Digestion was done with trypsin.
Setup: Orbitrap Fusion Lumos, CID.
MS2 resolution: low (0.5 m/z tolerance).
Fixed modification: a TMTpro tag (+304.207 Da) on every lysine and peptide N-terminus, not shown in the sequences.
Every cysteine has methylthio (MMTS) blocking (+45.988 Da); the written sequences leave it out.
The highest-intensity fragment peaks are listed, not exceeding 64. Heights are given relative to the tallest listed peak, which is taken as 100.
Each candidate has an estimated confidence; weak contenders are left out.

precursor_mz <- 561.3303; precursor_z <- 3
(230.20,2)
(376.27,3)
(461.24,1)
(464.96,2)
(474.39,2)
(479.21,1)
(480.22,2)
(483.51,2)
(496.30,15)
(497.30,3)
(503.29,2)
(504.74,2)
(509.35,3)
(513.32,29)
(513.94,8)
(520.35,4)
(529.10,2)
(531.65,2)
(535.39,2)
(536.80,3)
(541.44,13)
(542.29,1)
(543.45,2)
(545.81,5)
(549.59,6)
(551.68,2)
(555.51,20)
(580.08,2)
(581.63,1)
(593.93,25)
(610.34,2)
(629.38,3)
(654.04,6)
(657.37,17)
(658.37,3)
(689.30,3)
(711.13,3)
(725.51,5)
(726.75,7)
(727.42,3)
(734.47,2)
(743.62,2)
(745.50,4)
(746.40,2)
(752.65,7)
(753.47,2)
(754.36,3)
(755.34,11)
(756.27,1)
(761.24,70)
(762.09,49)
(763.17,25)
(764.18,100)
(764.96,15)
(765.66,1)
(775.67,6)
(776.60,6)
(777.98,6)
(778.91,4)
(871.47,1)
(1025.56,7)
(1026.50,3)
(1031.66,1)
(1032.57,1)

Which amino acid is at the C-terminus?
R (arginine).

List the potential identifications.
ASGHPKPHSR (confidence 99%)

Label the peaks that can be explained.
* 496.30 = y4+
* 1025.56 = y6+
* 513.32 = y6++
* 610.34 = y8++
* 654.04 = y9++
* 376.27 = b1+
* 520.35 = b3+
* 657.37 = b4+
* 593.93 = b6++
* 711.13 = b8++
* 555.51 = parent-H2O+++
* 497.30 = y4+ M+1
* 658.37 = b4+ M+1
* 1026.50 = y6+ M+1

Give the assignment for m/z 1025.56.
Peak m/z 1025.56 -> y6+: the last 6 residues (PKPHSR), charge 1+.

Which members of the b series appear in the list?
b1, b3, b4, b6 and b8.